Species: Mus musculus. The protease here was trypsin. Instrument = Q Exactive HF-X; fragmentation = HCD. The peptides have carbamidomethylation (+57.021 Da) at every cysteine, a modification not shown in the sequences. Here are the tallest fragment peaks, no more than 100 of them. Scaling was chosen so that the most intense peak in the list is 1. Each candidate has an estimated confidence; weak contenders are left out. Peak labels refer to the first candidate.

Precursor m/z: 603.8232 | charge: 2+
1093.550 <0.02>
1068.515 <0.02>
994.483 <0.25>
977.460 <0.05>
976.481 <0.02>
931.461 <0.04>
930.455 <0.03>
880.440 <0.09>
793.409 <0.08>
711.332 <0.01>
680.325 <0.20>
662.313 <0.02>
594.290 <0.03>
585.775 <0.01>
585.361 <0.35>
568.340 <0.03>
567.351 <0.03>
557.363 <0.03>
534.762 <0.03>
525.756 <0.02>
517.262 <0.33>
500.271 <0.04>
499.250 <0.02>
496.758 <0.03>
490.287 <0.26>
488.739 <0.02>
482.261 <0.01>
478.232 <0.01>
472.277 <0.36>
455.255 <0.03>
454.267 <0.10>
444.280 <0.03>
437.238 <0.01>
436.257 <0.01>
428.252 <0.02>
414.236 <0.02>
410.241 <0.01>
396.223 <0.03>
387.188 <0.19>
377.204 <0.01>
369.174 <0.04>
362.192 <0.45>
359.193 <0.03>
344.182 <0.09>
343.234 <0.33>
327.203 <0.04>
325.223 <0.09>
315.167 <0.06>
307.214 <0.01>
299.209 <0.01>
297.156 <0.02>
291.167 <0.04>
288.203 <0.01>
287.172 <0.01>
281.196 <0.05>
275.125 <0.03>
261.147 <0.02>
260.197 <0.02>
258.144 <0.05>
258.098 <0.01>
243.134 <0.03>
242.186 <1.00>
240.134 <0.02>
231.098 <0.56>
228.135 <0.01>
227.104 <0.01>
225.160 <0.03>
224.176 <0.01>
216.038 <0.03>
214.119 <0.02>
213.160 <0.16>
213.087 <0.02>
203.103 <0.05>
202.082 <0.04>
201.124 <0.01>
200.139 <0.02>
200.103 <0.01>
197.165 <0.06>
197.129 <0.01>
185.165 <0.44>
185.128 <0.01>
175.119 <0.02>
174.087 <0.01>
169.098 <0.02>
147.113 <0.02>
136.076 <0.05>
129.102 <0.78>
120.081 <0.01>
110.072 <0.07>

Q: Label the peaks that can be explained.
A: 147.11 = y1 +K, 291.17 = y3 +GS, 517.26 = y5 +PE, 680.33 = y6 +Y, 793.41 = y7 +L, 880.44 = y8 +S, 994.48 = y9 +N, 1093.55 = y10 +V, 213.16 = b2 +LV, 327.20 = b3 +N, 414.24 = b4 +S, 129.10 = y1-H2O, 499.25 = y5-H2O, 662.31 = y6-H2O, 976.48 = y9-H2O, 977.46 = y9-NH3, 488.74 = y9-H2O++, 396.22 = b4-H2O, 185.17 = a2, 299.21 = a3, 297.16 = internal NSL-H2O, 315.17 = internal NSL, 478.23 = internal NSLY, 136.08 = Imm-Y

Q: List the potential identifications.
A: LVNSLYPEGSK (confident, 99%)